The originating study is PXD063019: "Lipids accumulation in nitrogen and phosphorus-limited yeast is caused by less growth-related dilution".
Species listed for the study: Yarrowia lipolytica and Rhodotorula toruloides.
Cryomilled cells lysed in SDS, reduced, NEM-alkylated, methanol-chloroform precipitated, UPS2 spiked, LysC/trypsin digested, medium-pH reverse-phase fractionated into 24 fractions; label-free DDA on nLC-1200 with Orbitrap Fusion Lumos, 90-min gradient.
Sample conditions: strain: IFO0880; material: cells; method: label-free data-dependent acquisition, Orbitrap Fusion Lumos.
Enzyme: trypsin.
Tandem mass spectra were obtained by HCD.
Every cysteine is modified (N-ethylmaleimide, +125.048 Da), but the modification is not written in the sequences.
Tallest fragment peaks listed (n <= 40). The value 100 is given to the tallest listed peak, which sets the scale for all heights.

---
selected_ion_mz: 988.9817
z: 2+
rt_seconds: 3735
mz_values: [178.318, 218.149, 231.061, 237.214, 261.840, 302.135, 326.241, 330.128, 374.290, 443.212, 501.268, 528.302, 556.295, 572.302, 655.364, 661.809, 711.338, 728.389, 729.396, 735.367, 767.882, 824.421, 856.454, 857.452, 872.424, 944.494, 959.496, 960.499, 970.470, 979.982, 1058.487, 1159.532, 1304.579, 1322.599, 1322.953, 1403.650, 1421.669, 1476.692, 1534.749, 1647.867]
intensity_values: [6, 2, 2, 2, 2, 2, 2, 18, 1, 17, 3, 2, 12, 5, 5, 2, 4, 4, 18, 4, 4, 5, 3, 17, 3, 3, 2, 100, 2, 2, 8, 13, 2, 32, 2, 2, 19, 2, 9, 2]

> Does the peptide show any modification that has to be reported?
No reportable modification.

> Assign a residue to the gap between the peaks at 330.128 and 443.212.
That is a gap of 113.084, so it matches leucine or isoleucine (L/I) (residue mass 113.084).

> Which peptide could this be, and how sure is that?
  DDVLLVYTGEHYAGPEAK (high, 99%)

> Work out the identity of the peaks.
y(2) (218.149) | b(2) (231.061) | a(3) (302.135) | internal-VLL (326.241) | b(3) (330.128) | b(4) (443.212) | y(5) (501.268) | a(5) (528.302) | b(5) (556.295) | y(6) (572.302) | b(6) (655.364) | y(12)(2+) (661.809) | y(13)(2+) (711.338) | y(7) (735.367) | y(14)(2+) (767.882) | y(15)(2+) (824.421) | y(8) (872.424) | p-H2O(2+) (979.982) | y(10) (1058.487) | y(11) (1159.532) | y(12)-H2O (1304.579) | y(12) (1322.599) | y(13)-H2O (1403.650) | y(13) (1421.669) | b(13) (1476.692) | y(14) (1534.749)

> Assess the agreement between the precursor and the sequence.
The m/z calculates to 988.9836, so the error is -2.0 ppm.